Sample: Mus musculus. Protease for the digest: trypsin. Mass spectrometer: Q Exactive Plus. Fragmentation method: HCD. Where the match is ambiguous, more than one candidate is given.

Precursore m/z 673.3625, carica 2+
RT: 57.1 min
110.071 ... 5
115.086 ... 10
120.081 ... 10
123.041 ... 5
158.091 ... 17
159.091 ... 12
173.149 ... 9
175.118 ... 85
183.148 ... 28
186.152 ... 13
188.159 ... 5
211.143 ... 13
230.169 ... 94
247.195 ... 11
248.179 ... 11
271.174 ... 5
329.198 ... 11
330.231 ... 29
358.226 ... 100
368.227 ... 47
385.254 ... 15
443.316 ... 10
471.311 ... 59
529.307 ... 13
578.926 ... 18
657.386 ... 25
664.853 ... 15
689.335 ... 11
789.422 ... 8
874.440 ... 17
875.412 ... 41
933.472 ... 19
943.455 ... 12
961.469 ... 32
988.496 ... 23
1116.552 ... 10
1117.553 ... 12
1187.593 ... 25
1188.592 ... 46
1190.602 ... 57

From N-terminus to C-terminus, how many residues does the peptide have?
A total of 9 residues.

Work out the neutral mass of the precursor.
Using (m/z − 1.00728) × 2, the mass is 1344.710 Da.

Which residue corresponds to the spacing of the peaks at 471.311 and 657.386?
It works out to 186.075, which fits tryptophan (W) (residue mass 186.079).

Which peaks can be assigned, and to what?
{"y1": 175.118, "y3": 385.254, "y5": 529.307, "y6": 689.335, "y7": 875.412, "y8": 988.496, "b1": 358.226, "b2": 471.311, "b3": 657.386, "b5": 874.440, "b6": 961.469, "y1-NH3": 158.091, "y2-NH3": 271.174, "y3-NH3": 368.227, "b6-H2O": 943.455, "a1": 330.231, "a2": 443.316, "a6": 933.472, "prec-NH3²⁺": 664.853, "int. PI-CO": 183.148, "int. PI": 211.143, "immonium W": 159.091, "tag ion": 230.169}

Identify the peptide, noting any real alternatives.
[TMT6plex]-QIWC[Carbamidomethyl]GSPIR, probability 0.99

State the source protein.
Ribosomal oxygenase 2 (Riox2, Q8CD15), residues 429 to 437.

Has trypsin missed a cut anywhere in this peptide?
Missed cleavages: none.

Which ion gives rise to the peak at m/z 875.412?
m/z 875.412: y7, the last 7 residues (WCGSPIR), charge 1+.

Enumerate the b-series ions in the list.
b1, b2, b3, b5 and b6.